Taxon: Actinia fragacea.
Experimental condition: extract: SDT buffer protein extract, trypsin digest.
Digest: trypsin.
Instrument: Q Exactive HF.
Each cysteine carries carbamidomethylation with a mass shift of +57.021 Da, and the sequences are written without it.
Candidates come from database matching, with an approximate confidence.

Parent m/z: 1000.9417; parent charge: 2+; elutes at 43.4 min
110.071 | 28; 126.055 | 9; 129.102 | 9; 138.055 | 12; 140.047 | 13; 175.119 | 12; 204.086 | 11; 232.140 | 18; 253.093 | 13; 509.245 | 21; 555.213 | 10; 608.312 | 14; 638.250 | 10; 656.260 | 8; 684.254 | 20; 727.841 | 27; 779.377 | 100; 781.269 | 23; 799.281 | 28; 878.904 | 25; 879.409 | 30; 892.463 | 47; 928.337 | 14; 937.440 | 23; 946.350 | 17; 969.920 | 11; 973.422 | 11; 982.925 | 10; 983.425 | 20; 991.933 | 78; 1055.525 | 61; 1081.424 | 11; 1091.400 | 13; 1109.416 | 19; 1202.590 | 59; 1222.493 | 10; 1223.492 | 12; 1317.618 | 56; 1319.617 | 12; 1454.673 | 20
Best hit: EDGSGTHDFYIGNVNYGR (0.99)
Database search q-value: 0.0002 | Source protein: Uncharacterized protein LOC116290231 (LOC116290231, A0A6P8HK77)
Fragment assignments: 110.07 = imm(H); 175.12 = y1; 232.14 = y2; 253.09 = int HD; 509.25 = y4; 555.21 = b10++; 608.31 = y5; 656.26 = a7; 684.25 = b7; 727.84 = y12++; 779.38 = y7; 781.27 = b8-H2O; 799.28 = b8; 878.90 = y16++; 879.41 = y16++ M+1; 892.46 = y8; 928.34 = b9-H2O; 946.35 = b9; 991.93 = precursor-H2O++; 1055.53 = y9; 1081.42 = a10; 1091.40 = b10-H2O; 1109.42 = b10; 1202.59 = y10; 1222.49 = b11; 1223.49 = b11 M+1; 1317.62 = y11; 1454.67 = y12